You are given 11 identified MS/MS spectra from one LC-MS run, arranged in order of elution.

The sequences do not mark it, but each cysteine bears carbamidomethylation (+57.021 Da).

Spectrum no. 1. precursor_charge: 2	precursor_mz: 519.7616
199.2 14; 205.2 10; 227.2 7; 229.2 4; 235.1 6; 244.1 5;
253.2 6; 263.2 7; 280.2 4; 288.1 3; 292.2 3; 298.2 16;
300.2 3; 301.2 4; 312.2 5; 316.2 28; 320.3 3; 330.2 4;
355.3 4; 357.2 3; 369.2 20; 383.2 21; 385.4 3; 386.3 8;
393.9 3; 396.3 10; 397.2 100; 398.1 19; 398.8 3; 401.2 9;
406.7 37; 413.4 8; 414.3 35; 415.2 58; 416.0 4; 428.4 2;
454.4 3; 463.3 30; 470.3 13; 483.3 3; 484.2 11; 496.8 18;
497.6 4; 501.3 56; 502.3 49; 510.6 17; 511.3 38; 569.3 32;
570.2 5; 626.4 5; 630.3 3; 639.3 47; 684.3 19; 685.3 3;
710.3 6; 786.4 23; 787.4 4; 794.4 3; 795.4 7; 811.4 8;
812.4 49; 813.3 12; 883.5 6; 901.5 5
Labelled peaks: y2 +PH 253.2; y4 +RC 569.3; y5 +D 684.3; y6 +Q 812.4; y6^2+ 406.7; y7^2+ +I 463.3; b2 +II 227.2; b3 +Q 355.3; b4 +D 470.3; b5 +R 626.4; b6 +C 786.4; b7 +P 883.5; y2-18 235.1; y6-18 794.4; y6-17 795.4; a2 199.2; parent-18^2+ 510.6; y4 M+1 570.2; y5 M+1 685.3; b6 M+1 787.4; y6 M+1 813.3
Interpretation: IIQDRCPH
Confidence: confident, 99%
Molecular formula: C43H71N15O13S; Monoisotopic mass: 1037.5076 Da; Cleavages seen: 7 of 7; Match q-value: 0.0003; Observed mass: 1037.509 Da; Order not fixed by the main ion series: none

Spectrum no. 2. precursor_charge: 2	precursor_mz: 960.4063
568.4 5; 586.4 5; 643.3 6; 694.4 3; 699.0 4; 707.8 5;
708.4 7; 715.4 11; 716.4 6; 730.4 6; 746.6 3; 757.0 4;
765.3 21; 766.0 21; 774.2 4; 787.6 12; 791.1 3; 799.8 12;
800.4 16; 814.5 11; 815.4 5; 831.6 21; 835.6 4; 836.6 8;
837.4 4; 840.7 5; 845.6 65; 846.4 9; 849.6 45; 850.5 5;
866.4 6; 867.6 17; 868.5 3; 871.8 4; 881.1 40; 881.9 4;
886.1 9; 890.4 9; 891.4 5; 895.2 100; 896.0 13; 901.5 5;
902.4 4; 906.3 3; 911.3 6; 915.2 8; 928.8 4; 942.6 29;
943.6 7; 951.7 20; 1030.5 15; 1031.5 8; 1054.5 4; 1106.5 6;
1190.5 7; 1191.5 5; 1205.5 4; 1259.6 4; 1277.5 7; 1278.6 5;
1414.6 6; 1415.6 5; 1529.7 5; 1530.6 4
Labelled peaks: y5 643.3; y6 +S 730.4; y7 +C 890.4; y9 +SE 1106.5; y10 +V 1205.5; y13^2+ +PRN[+0.9840] 787.6; y14^2+ +C 867.6; b6 715.4; b7 +V 814.5; b8 +S 901.5; b9 +E 1030.5; b10 +C 1190.5; b11 +S 1277.5; b12 +H 1414.6; b13 +D 1529.7; b13^2+ 765.3; b14^2+ +C 845.6; b15^2+ +V 895.2; b11-18 1259.6; parent-18^2+ 951.7; b6 M+1 716.4; b7 M+1 815.4; y7 M+1 891.4; b9 M+1 1031.5; b10 M+1 1191.5; b11 M+1 1278.6; b12 M+1 1415.6; b13 M+1 1530.6
Interpretation: VSCPRN[+0.9840]VSECSHDCVL
Confidence: confident, 98%
Molecular formula: C75H122N24O29S3; Monoisotopic mass: 1918.7972 Da; Cleavages seen: 12 of 15; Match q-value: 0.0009; Observed mass: 1918.798 Da; Order not fixed by the main ion series: V1-S2, P4-N6

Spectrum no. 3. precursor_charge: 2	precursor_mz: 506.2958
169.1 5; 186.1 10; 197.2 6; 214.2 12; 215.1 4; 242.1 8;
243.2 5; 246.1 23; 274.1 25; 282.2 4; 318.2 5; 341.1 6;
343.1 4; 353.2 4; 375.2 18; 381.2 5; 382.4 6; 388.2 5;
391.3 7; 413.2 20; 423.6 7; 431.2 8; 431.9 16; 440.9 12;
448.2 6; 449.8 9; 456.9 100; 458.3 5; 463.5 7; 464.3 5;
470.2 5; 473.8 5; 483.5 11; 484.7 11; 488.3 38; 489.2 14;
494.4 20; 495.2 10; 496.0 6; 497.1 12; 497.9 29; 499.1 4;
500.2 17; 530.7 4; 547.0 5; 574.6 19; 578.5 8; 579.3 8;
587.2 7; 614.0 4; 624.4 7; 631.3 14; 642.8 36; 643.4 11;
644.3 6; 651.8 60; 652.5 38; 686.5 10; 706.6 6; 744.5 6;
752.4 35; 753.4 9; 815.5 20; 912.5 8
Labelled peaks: y3 +KQL 388.2; y5 +NE 631.3; y6 +L 744.5; y7 +A 815.5; y8 +P 912.5; y8^2+ 456.9; b2 +VP 197.2; b4 +AL 381.2; b6 +NE 624.4; b7 +K 752.4; b8^2+ +Q 440.9; y2-18 242.1; a2 169.1; parent-18^2+ 497.1; b7 M+1 753.4
Interpretation: VPALNEKQL
Confidence: confident, 99%
Molecular formula: C45H78N12O14; Monoisotopic mass: 1010.5760 Da; Cleavages seen: 7 of 8; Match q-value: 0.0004; Observed mass: 1010.577 Da; Order not fixed by the main ion series: N5-E6

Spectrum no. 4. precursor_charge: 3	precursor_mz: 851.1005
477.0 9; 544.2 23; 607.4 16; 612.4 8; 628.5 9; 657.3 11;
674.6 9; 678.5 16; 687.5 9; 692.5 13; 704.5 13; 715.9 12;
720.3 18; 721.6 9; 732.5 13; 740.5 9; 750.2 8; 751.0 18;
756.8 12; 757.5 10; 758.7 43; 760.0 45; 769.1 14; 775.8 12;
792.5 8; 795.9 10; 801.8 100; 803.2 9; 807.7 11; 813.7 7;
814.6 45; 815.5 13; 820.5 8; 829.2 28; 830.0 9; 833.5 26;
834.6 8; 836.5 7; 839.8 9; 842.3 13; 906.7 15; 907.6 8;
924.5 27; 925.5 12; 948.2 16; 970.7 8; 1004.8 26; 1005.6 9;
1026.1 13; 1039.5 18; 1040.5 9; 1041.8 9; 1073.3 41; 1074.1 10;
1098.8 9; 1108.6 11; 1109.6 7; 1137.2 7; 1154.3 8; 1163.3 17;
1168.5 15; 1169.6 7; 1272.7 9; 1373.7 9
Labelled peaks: y4 544.2; y5 +I 657.3; y8 +APV 924.5; y9 +D 1039.5; y10 +E 1168.5; y16^2+ 906.7; y17^2+ +K 970.7; y19^2+ +KQ 1098.8; y20^2+ +E 1163.3; y21^3+ +L 813.7; b5 612.4; b6 +K 740.5; b8^2+ +PD 477.0; b10 +GV 1108.6; b11^2+ +F 628.5; b12^2+ +Q 692.5; b14^2+ +ED 814.6; b17^2+ +APV 948.2; b18^2+ +I 1004.8; b19^2+ +H 1073.3; b20^2+ +Q 1137.2; b20^3+ 758.7; b21^3+ +E 801.8; y7-17 836.5; y20-18^2+ 1154.3; b7-17 820.5; y8 M+1 925.5; y9 M+1 1040.5; b10 M+1 1109.6; y10 M+1 1169.6
Interpretation: ILEKQKPDGVFQEDAPVIHQEM
Confidence: confident, 99%
Molecular formula: C113H179N29O36S; Monoisotopic mass: 2550.2788 Da; Cleavages seen: 16 of 21; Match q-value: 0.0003; Observed mass: 2550.280 Da; Order not fixed by the main ion series: K4-Q5, P7-D8, G9-V10, A15-V17

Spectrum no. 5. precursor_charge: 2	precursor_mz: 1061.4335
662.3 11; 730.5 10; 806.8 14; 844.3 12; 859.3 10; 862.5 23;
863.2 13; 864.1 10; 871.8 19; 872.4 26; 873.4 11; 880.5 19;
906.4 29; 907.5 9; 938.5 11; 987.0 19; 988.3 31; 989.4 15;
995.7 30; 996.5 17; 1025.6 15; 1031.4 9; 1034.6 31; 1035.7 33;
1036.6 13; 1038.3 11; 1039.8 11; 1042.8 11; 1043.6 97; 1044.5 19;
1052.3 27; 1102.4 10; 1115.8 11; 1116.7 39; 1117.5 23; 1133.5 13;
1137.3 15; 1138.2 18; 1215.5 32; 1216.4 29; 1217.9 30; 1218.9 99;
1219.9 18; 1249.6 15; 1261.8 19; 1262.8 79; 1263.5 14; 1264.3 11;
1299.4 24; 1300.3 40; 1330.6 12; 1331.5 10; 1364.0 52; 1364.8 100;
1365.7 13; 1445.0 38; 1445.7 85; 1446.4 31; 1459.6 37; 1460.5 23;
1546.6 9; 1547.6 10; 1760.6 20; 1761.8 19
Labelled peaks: y6 662.3; y8 +DE 906.4; y10 +NL 1133.5; b7 859.3; b8 +E 988.3; b9 +N 1102.4; b10 +L 1215.5; b11 +D 1330.6; b12 +E 1459.6; b13 +S 1546.6; b15 +TI 1760.6; b16^2+ +D 938.5; y8 M+1 907.5; b8 M+1 989.4; b10 M+1 1216.4; b11 M+1 1331.5; b12 M+1 1460.5; b13 M+1 1547.6; b15 M+1 1761.8
Interpretation: HTM[+15.9949]DDNEENLDESTIDNL via the M+1 peak
Confidence: confident, 99%
Molecular formula: C83H129N23O40S; Monoisotopic mass: 2119.8488 Da; Cleavages seen: 9 of 17; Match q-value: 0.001; Observed mass: 2120.852 Da (M+1 peak); Order not fixed by the main ion series: H1-E7, T14-I15, N17-L18

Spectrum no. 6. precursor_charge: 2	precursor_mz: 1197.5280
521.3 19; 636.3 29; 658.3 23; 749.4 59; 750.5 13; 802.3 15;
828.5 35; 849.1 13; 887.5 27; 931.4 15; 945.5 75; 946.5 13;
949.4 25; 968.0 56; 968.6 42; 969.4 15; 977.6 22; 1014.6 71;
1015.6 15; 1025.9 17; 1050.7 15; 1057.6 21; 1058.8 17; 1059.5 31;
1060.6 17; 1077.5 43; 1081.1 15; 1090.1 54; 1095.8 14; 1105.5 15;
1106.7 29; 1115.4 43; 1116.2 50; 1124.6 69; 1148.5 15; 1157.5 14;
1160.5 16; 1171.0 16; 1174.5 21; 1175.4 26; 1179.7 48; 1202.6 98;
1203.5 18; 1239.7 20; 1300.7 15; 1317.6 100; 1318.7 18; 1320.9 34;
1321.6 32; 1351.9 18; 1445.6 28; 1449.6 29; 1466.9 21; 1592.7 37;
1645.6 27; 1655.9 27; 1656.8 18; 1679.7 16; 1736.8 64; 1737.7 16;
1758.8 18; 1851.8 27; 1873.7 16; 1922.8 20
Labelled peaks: y4 521.3; y5 +D 636.3; y6 +L 749.4; y8 +PV 945.5; y9 +C 1105.5; y10 +P 1202.6; y11 +D 1317.6; y12 +Q 1445.6; y13 +F 1592.7; y14 +S 1679.7; y15 +G 1736.8; y16 +D 1851.8; y17 +A 1922.8; y18^2+ +Q 1025.9; y19^2+ +Q 1090.1; b6 658.3; b8 +GS 802.3; b9 +F 949.4; b10 +Q 1077.5; b13 +DPC 1449.6; b15 +PV 1645.6; b16 +L 1758.8; b17 +D 1873.7; b20^2+ +RSM 1124.6; y19-18^2+ 1081.1; b9-18 931.4; b11-18 1174.5; b11-17 1175.4; y6 M+1 750.5; y8 M+1 946.5; y10 M+1 1203.5; y11 M+1 1318.7; y15 M+1 1737.7
Interpretation: SQQQADGSFQDPCPVLDRSMQ
Confidence: confident, 99%
Molecular formula: C97H152N30O37S2; Monoisotopic mass: 2393.0376 Da; Cleavages seen: 16 of 20; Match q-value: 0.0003; Observed mass: 2393.041 Da; Order not fixed by the main ion series: S1-Q2, P14-V15, R18-M20

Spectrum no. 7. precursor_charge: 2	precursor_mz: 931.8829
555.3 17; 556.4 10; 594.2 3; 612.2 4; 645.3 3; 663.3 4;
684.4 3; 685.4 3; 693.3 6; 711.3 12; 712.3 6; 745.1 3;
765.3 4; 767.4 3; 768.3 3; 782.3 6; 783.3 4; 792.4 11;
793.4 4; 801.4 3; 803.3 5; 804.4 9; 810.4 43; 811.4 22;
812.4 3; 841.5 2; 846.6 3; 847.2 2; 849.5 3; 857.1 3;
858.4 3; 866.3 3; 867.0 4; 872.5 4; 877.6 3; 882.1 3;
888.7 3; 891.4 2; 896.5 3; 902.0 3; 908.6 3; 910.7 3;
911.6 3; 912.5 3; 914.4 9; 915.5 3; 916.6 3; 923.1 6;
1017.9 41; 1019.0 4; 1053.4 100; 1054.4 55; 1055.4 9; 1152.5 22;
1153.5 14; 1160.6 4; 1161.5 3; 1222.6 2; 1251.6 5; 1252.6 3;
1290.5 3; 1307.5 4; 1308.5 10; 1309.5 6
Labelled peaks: y6 768.3; y9 +PST 1053.4; y10 +V 1152.5; y11 +V 1251.6; b5 612.2; b6 +V 711.3; b7 +V 810.4; b5-18 594.2; b6-18 693.3; b7-18 792.4; a7 782.3; b6 M+1 712.3; b7-18 M+1 793.4; b7 M+1 811.4; y9 M+1 1054.4; y10 M+1 1153.5; y11 M+1 1252.6
Interpretation: FSDFDVVPSTSCSHDY
Confidence: fairly confident, 90%
Molecular formula: C81H111N19O30S; Monoisotopic mass: 1861.7465 Da; Cleavages seen: 4 of 15; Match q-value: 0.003; Observed mass: 1861.751 Da; Order not fixed by the main ion series: F1-D5, P8-T10, S11-Y16

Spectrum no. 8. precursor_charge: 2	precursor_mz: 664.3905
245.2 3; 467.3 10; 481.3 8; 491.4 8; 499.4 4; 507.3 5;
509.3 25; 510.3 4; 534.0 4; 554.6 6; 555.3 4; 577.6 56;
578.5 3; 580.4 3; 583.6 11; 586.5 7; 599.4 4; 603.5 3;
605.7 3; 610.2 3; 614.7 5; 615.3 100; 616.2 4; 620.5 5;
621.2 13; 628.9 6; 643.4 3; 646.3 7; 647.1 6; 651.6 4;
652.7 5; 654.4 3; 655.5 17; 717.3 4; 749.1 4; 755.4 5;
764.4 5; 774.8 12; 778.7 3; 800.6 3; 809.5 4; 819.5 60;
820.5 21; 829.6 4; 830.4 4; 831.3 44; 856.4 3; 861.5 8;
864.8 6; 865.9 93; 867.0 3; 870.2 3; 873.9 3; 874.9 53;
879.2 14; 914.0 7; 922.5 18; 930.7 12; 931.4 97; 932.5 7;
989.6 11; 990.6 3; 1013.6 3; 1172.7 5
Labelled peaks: y4 467.3; y5 +L 580.4; y8 +PAA 819.5; y10 +GL 989.6; y13^2+ +PGL 628.9; b6 509.3; b10 861.5; b13 +PTL 1172.7; b6-18 491.4; a6 481.3; parent-18^2+ 655.5; b6 M+1 510.3; y8 M+1 820.5; y10 M+1 990.6
Interpretation: APGLGLPAALPTLH
Confidence: fairly confident, 90%
Molecular formula: C62H102N16O16; Monoisotopic mass: 1326.7660 Da; Cleavages seen: 6 of 13; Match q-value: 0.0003; Observed mass: 1326.766 Da; Order not fixed by the main ion series: P2-L4, G5-L6, P7-A9, P11-L13

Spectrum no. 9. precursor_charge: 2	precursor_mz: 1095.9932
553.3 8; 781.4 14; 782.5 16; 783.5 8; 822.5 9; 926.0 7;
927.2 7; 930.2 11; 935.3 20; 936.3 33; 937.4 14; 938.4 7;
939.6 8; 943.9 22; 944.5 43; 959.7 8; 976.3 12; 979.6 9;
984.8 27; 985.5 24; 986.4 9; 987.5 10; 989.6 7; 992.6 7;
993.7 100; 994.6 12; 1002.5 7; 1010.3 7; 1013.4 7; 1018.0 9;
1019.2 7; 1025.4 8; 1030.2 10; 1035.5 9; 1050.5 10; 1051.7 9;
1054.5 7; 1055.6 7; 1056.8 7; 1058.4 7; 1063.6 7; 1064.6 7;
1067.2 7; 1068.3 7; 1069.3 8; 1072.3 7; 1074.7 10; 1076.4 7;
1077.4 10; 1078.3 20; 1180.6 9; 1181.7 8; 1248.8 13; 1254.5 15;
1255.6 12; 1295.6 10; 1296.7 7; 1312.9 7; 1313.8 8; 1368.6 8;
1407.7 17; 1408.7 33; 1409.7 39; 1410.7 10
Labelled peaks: y8 1010.3; y10 +PF 1254.5; y11 +N 1368.6; b7 822.5; b8 +N 936.3; b10 +PF 1180.6; b11 +D 1295.6; b17^2+ 993.7; b8 M+1 937.4; b10 M+1 1181.7; y10 M+1 1255.6; b11 M+1 1296.7
Interpretation: SHLQINENPFDCTCGIVW via the M+1 peak
Confidence: fairly confident, 90%
Molecular formula: C95H140N26O30S2; Monoisotopic mass: 2188.9670 Da; Cleavages seen: 5 of 17; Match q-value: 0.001; Observed mass: 2189.972 Da (M+1 peak); Order not fixed by the main ion series: S1-E7, P9-F10, C12-V17

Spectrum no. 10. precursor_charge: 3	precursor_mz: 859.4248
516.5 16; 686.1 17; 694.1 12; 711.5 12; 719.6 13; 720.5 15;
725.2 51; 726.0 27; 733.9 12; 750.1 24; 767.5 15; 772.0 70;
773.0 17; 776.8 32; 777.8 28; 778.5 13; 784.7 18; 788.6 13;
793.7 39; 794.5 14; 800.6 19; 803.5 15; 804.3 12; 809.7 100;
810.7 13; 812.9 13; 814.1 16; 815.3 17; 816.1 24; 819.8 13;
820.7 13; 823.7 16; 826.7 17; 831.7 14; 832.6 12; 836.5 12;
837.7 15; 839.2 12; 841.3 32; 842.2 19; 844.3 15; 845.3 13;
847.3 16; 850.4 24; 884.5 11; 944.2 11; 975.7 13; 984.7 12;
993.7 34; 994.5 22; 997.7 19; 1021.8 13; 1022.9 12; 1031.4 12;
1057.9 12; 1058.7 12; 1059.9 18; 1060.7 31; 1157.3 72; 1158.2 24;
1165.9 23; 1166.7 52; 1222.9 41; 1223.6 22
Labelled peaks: b8 884.5; b9 +F 1031.4; b9^2+ 516.5; b12^2+ +PLE 686.1; b14^2+ +GA 750.1; b15^2+ +S 793.7; b18^2+ +DAD 944.2; b19^2+ +V 993.7; b24^2+ 1222.9; b23-18^2+ 1157.3
Interpretation: ESRLPDSVFPLEGASDADVGSNSIL via the M+1 peak
Confidence: confident, 99%
Molecular formula: C110H175N29O42; Monoisotopic mass: 2574.2449 Da; Cleavages seen: 8 of 24; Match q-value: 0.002; Observed mass: 2575.253 Da (M+1 peak); Order not fixed by the main ion series: E1-V8, P10-E12, G13-A14, D16-D18, G20-I24

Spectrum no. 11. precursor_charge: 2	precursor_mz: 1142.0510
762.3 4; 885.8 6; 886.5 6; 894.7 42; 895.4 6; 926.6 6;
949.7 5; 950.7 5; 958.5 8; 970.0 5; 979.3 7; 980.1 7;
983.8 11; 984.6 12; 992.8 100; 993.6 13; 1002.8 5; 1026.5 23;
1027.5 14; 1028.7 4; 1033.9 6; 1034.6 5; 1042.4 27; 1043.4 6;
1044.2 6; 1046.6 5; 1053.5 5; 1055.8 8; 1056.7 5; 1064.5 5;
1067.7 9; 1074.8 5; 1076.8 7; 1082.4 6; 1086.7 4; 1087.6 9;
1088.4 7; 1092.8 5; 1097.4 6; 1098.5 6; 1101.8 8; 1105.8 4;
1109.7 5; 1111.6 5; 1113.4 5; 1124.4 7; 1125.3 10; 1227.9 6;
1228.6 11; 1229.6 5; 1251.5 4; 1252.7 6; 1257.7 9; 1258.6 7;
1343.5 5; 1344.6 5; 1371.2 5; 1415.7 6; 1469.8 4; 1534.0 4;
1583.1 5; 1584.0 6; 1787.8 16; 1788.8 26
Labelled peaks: y9 1026.5; y11 +SD 1228.6; y16 1787.8; y16^2+ 894.7; y18^2+ +PV 992.8; y19^2+ +V 1042.4; b12 1257.7; y9 M+1 1027.5; b12 M+1 1258.6
Interpretation: ISVPVPEFADSDPANIVHDFN
Confidence: fairly confident, 90%
Molecular formula: C103H151N25O34; Monoisotopic mass: 2282.0855 Da; Cleavages seen: 5 of 20; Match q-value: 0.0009; Observed mass: 2282.087 Da; Order not fixed by the main ion series: I1-S2, P4-V5, P6-D10, S11-D12, P13-N21

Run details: Material from Homo sapiens was analysed. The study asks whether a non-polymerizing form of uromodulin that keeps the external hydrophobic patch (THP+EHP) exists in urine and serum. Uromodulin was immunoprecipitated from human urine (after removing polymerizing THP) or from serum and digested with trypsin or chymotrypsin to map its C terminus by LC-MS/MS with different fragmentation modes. Sample conditions: method: Orbitrap Fusion Lumos, chymotrypsin digest, CID. Protein cleavage by chymotrypsin. Acquired with CID fragmentation. Fragment m/z values are accurate only to about 0.5.